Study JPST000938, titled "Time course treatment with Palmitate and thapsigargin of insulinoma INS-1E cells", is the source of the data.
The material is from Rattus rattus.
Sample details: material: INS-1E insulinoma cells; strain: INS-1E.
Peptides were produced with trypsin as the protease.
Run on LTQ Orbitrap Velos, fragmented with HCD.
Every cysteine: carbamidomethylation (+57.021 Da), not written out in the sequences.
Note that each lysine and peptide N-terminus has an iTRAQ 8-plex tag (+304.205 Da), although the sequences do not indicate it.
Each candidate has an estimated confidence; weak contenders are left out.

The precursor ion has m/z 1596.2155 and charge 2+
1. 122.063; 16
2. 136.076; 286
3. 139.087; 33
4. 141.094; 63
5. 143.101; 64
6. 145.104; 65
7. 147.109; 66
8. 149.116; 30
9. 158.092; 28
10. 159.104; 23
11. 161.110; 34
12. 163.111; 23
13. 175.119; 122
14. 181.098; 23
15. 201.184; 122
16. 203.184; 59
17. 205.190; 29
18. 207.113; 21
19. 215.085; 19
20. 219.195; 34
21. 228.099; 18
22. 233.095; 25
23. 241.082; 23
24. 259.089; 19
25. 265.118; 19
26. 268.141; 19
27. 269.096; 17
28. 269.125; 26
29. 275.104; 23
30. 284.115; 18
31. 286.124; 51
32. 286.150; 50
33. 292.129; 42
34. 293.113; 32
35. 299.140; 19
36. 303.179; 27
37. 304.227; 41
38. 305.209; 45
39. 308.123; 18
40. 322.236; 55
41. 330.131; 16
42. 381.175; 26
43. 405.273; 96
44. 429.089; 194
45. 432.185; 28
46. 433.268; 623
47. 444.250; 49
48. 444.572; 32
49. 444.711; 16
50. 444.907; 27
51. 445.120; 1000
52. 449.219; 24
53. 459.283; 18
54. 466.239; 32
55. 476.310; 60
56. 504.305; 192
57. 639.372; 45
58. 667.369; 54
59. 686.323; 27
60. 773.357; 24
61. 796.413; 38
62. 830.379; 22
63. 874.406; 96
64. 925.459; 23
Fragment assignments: y1 at 175.119; y2 at 303.179; y3 at 466.239; y5 at 686.323; y6 at 773.357; y7 at 874.406; b1 at 433.268; b2 at 504.305; b3 at 667.369; b4 at 796.413; b5 at 925.459; y1-NH3 at 158.092; y2-NH3 at 286.150; y3-NH3 at 449.219; a1 at 405.273; a2 at 476.310; a3 at 639.372; int EE-H2O at 241.082; int EE at 259.089; int YE-CO at 265.118; int YE-H2O at 275.104; int YQ at 292.129; int YE at 293.113; int YGS at 308.123; int DDV at 330.131; imm Y at 136.076; tag ion at 305.209
Shortlist:
1. QAYEEEYGSNLEDDVVGDTSGYYQR | 90%
PTMs: only the fixed ones
Calculated mass: 3190.4158 Da
Error: +0.2 ppm
Bonds covered: 11 of 24
Source protein: Annexin A5 (Anxa5, P14668)
Precursor neutral mass: 3190.416 Da